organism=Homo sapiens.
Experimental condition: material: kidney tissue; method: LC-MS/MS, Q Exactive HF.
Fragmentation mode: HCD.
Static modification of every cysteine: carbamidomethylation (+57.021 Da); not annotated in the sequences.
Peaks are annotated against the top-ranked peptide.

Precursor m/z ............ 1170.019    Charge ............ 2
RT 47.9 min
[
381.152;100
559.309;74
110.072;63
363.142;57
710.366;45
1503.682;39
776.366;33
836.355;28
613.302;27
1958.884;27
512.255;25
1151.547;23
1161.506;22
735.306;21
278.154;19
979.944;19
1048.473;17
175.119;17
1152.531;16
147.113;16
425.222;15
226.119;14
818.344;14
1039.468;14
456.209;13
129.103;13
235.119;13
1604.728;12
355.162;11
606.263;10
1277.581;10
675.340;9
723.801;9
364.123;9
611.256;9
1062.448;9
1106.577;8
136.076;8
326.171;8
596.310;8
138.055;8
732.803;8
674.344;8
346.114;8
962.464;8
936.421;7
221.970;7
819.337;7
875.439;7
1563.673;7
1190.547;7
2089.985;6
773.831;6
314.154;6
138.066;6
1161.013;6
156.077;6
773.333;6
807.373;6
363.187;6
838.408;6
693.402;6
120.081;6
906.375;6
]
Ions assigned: imm(H) = 110.072 | imm(F) = 120.081 | y(1)-H2O = 129.103 | imm(Y) = 136.076 | y(1) = 147.113 | int PQ = 226.119 | int HP = 235.119 | y(2) = 278.154 | int PQE = 355.162 | b(3)-H2O = 363.142 | b(3)-NH3 = 364.123 | b(3) = 381.152 | y(3) = 425.222 | int PQET = 456.209 | y(4) = 512.255 | b(5) = 606.263 | y(5) = 613.302 | b(13)-H2O++ = 723.801 | b(13)++ = 732.803 | b(6) = 735.306 | b(14)-H2O++ = 773.333 | b(14)-NH3++ = 773.831 | y(6) = 776.366 | b(7)-H2O = 818.344 | b(7) = 836.355 | y(7) = 875.439 | y(8) = 962.464 | y(17)++ = 979.944 | y(18)-H2O++ = 1039.468 | y(18)++ = 1048.473 | b(9) = 1062.448 | parent-H2O++ = 1161.013 | parent-NH3++ = 1161.506 | y(10) = 1190.547 | y(11) = 1277.581 | y(13) = 1503.682 | b(14) = 1563.673 | y(14) = 1604.728 | y(17) = 1958.884
Match: NEHPQETPESNNSVYTSFMK
Conf.: 99%
Next best: none found
Share of listed intensity explained: 70%
Precursor neutral mass: 2338.023 Da